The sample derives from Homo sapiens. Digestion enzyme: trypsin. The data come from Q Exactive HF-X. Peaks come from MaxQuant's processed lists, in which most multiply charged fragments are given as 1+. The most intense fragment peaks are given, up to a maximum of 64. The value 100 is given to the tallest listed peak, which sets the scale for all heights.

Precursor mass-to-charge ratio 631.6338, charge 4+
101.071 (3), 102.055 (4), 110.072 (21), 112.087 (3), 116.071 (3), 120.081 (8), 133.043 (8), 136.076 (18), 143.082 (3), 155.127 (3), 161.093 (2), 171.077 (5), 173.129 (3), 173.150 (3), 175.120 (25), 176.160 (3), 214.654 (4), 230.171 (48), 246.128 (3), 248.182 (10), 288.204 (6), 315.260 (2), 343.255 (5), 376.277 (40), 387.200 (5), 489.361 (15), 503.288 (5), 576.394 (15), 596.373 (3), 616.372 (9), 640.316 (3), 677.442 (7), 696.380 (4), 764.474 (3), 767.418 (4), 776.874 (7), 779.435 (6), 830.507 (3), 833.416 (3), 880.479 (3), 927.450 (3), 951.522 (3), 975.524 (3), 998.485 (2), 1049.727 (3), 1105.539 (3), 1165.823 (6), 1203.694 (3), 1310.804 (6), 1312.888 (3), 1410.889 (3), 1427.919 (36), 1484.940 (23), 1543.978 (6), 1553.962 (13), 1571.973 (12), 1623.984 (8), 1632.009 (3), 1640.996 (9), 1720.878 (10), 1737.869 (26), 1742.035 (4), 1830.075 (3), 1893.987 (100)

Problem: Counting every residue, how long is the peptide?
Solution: It has 17 residues.

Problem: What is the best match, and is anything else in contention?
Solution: {"[+229.1629]-K[+229.1629]RPLIVFDGSSTSTSIK[+229.1629]": "99%"}

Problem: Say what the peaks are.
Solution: [(112.087, "imm R-NH3"), (120.081, "imm F"), (230.171, "intact tag"), (376.277, "y(1)"), (489.361, "y(2)"), (576.394, "y(3)"), (616.372, "b(13)^3"), (677.442, "y(4)"), (764.474, "y(5)"), (1049.727, "b(5)-NH3"), (1165.823, "b(6)"), (1312.888, "b(7)"), (1410.889, "b(8)-NH3"), (1427.919, "b(8)"), (1484.940, "b(9)"), (1543.978, "a(10)"), (1553.962, "b(10)-H2O"), (1571.973, "b(10)"), (1640.996, "b(11)-H2O"), (1742.035, "b(12)-H2O"), (1830.075, "b(13)-NH3")]

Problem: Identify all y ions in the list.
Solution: y1, y2, y3, y4 and y5.